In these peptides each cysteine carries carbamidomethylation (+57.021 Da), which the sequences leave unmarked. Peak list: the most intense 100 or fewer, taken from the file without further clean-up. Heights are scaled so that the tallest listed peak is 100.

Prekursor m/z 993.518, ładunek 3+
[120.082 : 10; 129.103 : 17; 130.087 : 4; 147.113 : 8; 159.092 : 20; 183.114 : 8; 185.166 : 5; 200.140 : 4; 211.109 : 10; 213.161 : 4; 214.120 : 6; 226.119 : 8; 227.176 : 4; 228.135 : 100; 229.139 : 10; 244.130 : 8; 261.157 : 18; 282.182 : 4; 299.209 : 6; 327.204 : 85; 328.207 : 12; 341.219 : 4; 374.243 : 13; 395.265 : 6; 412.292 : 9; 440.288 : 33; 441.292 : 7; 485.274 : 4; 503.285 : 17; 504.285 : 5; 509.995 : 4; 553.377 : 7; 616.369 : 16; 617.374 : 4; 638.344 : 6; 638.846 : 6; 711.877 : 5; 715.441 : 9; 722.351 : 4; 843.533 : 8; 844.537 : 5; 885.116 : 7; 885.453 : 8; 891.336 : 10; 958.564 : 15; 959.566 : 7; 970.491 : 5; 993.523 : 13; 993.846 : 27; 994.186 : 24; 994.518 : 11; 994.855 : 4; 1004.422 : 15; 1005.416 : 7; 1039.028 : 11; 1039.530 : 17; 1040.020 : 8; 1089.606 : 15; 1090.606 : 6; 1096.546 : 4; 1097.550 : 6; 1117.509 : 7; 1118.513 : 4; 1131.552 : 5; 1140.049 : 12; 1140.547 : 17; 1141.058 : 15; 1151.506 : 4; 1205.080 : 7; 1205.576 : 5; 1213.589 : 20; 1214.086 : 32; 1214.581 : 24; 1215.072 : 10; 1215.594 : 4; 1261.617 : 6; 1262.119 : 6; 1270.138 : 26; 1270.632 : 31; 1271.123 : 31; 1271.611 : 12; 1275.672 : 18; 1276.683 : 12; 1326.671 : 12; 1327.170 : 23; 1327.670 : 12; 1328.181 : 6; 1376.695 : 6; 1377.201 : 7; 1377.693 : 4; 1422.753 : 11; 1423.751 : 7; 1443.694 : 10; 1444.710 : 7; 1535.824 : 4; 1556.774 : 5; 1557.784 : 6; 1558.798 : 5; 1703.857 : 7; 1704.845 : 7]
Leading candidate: LNVIIFSDHGMTDIFWMDKVIELNK, 0.99
Elemental formula: C137H212N32O38S2; Share of listed intensity explained: 78%; Bond coverage: 20 of 24; Organism: Homo sapiens
Fragment matches: 147.113: y1 | 261.157: y2 | 374.243: y3 | 503.285: y4 | 616.369: y5 | 715.441: y6 | 843.533: y7 | 958.564: y8 | 1089.606: y9 | 1275.672: y10 | 638.344: y10^2+ | 1422.753: y11 | 711.877: y11^2+ | 1535.824: y12 | 970.491: y16^2+ | 1039.028: y17^2+ | 1096.546: y18^2+ | 1140.049: y19^2+ | 1213.589: y20^2+ | 1270.138: y21^2+ | 1326.671: y22^2+ | 228.135: b2 | 327.204: b3 | 440.288: b4 | 553.377: b5 | 1443.694: b13 | 722.351: b13^2+ | 1556.774: b14 | 1703.857: b15 | 129.103: y1-18 | 130.087: y1-17 | 244.130: y2-17 | 485.274: y4-18 | 1131.552: y19-17^2+ | 1205.080: y20-17^2+ | 1261.617: y21-17^2+ | 211.109: b2-17 | 200.140: a2 | 299.209: a3 | 412.292: a4 | 185.166: internal-VI-28 | 213.161: internal-VI | 214.120: internal-NV | 227.176: internal-II | 120.082: imm F | 159.092: imm W | 229.139: b2 isotope | 328.207: b3 isotope | 441.292: b4 isotope | 504.285: y4 isotope | 617.374: y5 isotope | 638.846: y10^2+ isotope | 844.537: y7 isotope | 959.566: y8 isotope | 1039.530: y17^2+ isotope | 1090.606: y9 isotope | 1140.547: y19^2+ isotope | 1141.058: y19^2+ 2nd isotope | 1205.576: y20-17^2+ isotope | 1214.086: y20^2+ isotope | 1214.581: y20^2+ 2nd isotope | 1215.072: y20^2+ 3rd isotope | 1262.119: y21-17^2+ isotope | 1270.632: y21^2+ isotope | 1276.683: y10 isotope | 1327.170: y22^2+ isotope | 1327.670: y22^2+ 2nd isotope | 1328.181: y22^2+ 3rd isotope | 1423.751: y11 isotope | 1444.710: b13 isotope | 1557.784: b14 isotope | 1558.798: b14 2nd isotope

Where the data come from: Organism(s): Homo sapiens. Enzymatic digestion was performed using trypsin. Fragmentation method: HCD.